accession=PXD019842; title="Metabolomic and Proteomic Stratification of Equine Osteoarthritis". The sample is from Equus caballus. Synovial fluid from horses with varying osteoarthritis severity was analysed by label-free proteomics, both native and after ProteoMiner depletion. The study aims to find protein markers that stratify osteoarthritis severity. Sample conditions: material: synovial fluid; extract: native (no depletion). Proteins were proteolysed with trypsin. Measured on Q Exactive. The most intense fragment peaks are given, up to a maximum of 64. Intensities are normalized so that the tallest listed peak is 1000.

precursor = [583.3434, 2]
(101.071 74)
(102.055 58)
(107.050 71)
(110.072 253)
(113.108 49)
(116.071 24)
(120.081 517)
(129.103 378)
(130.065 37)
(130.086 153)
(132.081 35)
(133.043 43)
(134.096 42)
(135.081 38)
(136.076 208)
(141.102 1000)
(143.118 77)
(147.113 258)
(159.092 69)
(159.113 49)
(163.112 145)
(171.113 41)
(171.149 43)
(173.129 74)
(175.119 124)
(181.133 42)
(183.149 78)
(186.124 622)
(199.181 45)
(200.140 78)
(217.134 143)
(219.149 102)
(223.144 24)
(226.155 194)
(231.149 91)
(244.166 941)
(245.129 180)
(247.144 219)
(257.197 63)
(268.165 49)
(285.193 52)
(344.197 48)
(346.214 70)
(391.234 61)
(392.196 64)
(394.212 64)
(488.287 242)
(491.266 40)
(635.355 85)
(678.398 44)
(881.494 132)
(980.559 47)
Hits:
- [+57.0215]-KVFVFPFPK (confidence 50%)
- K[+57.0215]VFVFPFPK (confidence 40%)
Localization is not certain.
Protein: Fetuin B (FETUB, F6RRV1); Position in protein: 341-349; Species: Equus caballus; Observed mass: 1164.672 Da
Peak labels (best match): Imm-F (120.081), y(1)-18 (129.103), y(1)-17 (130.086), y(1) (147.113), b(1) (186.124), internal FP-28 (217.134), internal VF-28 (219.149), y(2)-18 (226.155), y(2) (244.166), internal FP (245.129), internal VF (247.144), a(2) (257.197), b(2)-17 (268.165), b(2) (285.193), internal VFP (344.197), internal VFV (346.214), y(3) (391.234), internal FPF (392.196), internal FVF (394.212), y(4) (488.287), internal FVFP (491.266), y(5) (635.355), b(5) (678.398), y(7) (881.494), y(8) (980.559)